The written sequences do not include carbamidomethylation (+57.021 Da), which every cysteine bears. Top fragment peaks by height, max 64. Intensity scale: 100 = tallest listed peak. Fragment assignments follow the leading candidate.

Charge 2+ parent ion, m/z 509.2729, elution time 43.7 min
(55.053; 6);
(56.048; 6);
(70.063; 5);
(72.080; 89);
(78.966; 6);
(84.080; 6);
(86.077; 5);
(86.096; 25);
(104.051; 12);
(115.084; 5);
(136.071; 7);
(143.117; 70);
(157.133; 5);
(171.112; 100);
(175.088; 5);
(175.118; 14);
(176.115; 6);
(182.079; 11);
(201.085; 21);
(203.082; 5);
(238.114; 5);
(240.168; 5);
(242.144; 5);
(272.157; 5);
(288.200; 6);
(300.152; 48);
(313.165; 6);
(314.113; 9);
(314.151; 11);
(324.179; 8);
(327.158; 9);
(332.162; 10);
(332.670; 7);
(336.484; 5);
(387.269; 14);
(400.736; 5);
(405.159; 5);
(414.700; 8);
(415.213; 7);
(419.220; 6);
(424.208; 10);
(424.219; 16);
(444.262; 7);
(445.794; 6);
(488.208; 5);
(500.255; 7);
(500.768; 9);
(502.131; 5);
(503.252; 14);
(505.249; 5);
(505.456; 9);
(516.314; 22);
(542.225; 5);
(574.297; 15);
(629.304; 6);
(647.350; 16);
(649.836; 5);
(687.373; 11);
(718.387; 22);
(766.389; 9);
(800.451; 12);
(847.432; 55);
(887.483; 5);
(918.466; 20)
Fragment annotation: 175.118 is y1 +R | 288.200 is y2 +L | 387.269 is y3 +V | 516.314 is y4 +E | 647.350 is y5 +M | 324.179 is y5²⁺ | 718.387 is y6 +A | 847.432 is y7 +E | 424.219 is y7²⁺ | 918.466 is y8 +A | 171.112 is b2 +VA | 300.152 is b3 +E | 415.213 is y7-H2O²⁺ | 143.117 is a2 | 272.157 is a3 | 175.088 is internal-AM-CO | 201.085 is internal-AE | 203.082 is internal-AM | 72.080 is immonium V | 86.096 is immonium L/I | 104.051 is immonium M
Rank 1: VAEAMEVLR [99%]
Elemental formula: C43H76N12O14S
Explained intensity: 66%
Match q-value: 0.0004
Precursor neutral mass: 1016.531 Da

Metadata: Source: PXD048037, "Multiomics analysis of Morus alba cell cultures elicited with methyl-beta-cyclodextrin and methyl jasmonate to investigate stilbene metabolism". The material is from Morus alba. Experimental condition: material: suspension culture cells; extract: total protein, phenol extraction, tryptic digest; time: 24 h. The enzyme used for digestion was trypsin. Setup: 6550 iFunnel Q-TOF LC/MS, CID.